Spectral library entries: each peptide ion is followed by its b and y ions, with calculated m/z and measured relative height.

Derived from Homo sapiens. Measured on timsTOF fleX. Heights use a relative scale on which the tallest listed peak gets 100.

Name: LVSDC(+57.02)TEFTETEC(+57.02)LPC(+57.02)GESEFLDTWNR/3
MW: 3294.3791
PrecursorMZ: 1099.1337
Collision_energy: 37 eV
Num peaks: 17
475.241 39 y3
576.289 41 y4
691.316 46 y5
804.400 48 y6
805.340 30 b7
805.849 56 y13²⁺
951.468 11 y7
952.408 58 b8
1006.927 100 y16²⁺
1053.456 75 b9
1057.451 63 y17²⁺
1121.973 82 y18²⁺
1167.543 9 y9
1172.496 55 y19²⁺
1182.498 41 b10
1283.546 42 b11
1610.690 36 y13

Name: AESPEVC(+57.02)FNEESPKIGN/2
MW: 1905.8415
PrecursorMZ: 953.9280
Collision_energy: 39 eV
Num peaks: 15
514.214 39 b5
528.314 78 y5
613.283 36 b6
615.346 28 y6
744.389 57 y7
773.313 100 b7
873.431 46 y8
920.382 60 b8
987.474 39 y9
1034.425 41 b9
1134.543 8 y10
1163.467 35 b10
1294.573 47 y11
1379.542 17 b12
1393.642 33 y12

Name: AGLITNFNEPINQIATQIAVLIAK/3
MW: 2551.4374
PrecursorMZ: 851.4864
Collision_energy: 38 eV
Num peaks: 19
242.150 73 b3
331.234 51 y3
355.234 100 b4
444.318 56 y4
478.811 89 y9²⁺
543.386 70 y5
614.424 77 y6
691.922 58 y13²⁺
717.393 46 b7
727.508 61 y7
855.566 61 y8
956.614 61 y9
960.479 52 b9
1027.651 35 y10
1057.531 73 b10
1099.613 58 y20²⁺
1170.615 29 b11
1284.658 80 b12
1382.837 53 y13

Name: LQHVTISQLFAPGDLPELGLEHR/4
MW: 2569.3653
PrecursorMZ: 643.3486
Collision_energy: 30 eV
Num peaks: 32
379.209 35 b3
441.220 36 y3
454.253 44 b8²⁺
475.756 38 y8²⁺
510.795 38 b9²⁺
532.298 37 y9²⁺
579.325 18 b5
584.330 29 b10²⁺
611.326 38 y5
618.323 24 y11²⁺
619.848 32 b11²⁺
666.849 100 y12²⁺
692.409 29 b6
702.367 35 y13²⁺
724.410 34 y6
775.902 52 y14²⁺
779.441 29 b7
832.444 24 y15²⁺
853.453 26 y7
907.500 49 b8
923.989 26 b17²⁺
939.989 27 y17²⁺
950.505 33 y8
980.531 26 b18²⁺
996.531 24 y18²⁺
1020.584 22 b9
1063.589 22 y9
1167.652 15 b10
1178.616 20 y10
1235.638 15 y11
1238.689 18 b11
1332.691 16 y12

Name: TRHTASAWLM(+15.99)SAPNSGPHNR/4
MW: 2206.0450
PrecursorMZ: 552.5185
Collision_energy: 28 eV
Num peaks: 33
284.154 20 b5²⁺
289.162 25 y2
290.651 36 y5²⁺
327.670 40 b6²⁺
363.188 54 b7²⁺
395.215 14 b3
426.221 15 y3
439.715 82 y8²⁺
456.228 24 b8²⁺
475.234 36 y9²⁺
496.263 13 b4
512.770 71 b9²⁺
518.750 47 y10²⁺
523.274 21 y4
567.300 28 b5
580.295 33 y5
586.287 23 b10²⁺
592.267 100 y11²⁺
629.804 33 b11²⁺
648.809 47 y12²⁺
654.332 18 b6
665.322 31 b12²⁺
667.327 16 y6
725.369 31 b7
741.849 20 y13²⁺
781.370 18 y7
856.402 17 y16²⁺
878.423 79 y8
911.448 11 b8
949.460 25 y9
1024.532 18 b9
1036.492 7 y10
1183.527 3 y11

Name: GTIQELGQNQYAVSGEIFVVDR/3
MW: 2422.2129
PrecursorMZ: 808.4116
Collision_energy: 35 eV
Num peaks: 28
272.160 21 b3
389.214 49 y3
400.219 7 b4
488.283 100 y4
529.262 36 b5
560.803 82 y10²⁺
596.322 68 y11²⁺
635.351 33 y5
642.346 81 b6
699.367 45 b7
748.435 44 y6
798.904 61 y14²⁺
827.426 76 b8
862.934 31 y15²⁺
877.478 59 y7
891.444 63 y16²⁺
934.499 58 y8
947.987 79 y17²⁺
1012.508 52 y18²⁺
1021.531 72 y9
1069.527 48 b10
1076.537 29 y19²⁺
1120.600 47 y10
1191.637 17 y11
1232.591 39 b11
1303.628 54 b12
1402.696 39 b13
1596.802 20 y14

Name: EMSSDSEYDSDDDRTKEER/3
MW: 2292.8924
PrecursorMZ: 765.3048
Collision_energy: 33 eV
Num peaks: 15
348.122 60 b3
467.241 65 y7²⁺
550.181 59 b5
637.213 81 b6
683.297 41 y11²⁺
764.829 72 y12²⁺
829.350 39 y13²⁺
872.866 100 y14²⁺
929.319 32 b8
930.380 45 y15²⁺
931.355 62 b16²⁺
973.896 46 y16²⁺
995.876 47 b17²⁺
1017.412 47 y17²⁺
1044.346 36 b9

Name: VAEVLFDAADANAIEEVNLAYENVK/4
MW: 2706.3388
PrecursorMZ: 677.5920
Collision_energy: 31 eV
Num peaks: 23
300.155 59 b3
360.224 73 y3
399.224 76 b4
475.751 68 y8²⁺
489.267 95 y4
512.308 69 b5
652.330 99 y5
654.328 72 y11²⁺
659.376 52 b6
723.367 41 y6
774.403 62 b7
836.451 100 y7
845.440 64 b8
916.477 44 b9
950.494 39 y8
967.479 28 y18²⁺
1024.992 39 y19²⁺
1031.504 41 b10
1049.563 56 y9
1102.542 56 b11
1178.605 43 y10
1287.622 39 b13
1307.648 20 y11

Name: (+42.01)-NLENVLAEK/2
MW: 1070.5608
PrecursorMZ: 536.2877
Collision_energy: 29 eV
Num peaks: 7
276.155 100 y2
347.193 81 y3
460.277 28 y4
513.230 68 b4
559.345 41 y5
612.299 43 b5
725.383 43 b6

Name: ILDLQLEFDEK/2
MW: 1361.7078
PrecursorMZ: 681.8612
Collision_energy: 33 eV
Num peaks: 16
276.155 40 y2
342.202 100 b3
391.182 52 y3
455.286 38 b4
538.251 40 y4
583.345 46 b5
667.293 33 y5
696.429 23 b6
780.377 38 y6
825.472 45 b7
908.436 79 y7
972.540 40 b8
1021.520 38 y8
1087.567 21 b9
1136.547 58 y9
1249.631 15 y10

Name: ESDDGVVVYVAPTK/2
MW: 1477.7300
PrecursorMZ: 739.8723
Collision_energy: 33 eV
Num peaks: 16
345.213 50 y3
416.250 99 y4
447.136 94 b4
515.319 42 y5
603.226 53 b6
678.382 28 y6
702.294 37 b7
777.451 73 y7
876.519 59 y8
964.426 31 b9
975.587 27 y9
1032.609 100 y10
1063.494 38 b10
1134.531 52 b11
1147.636 77 y11
1262.663 55 y12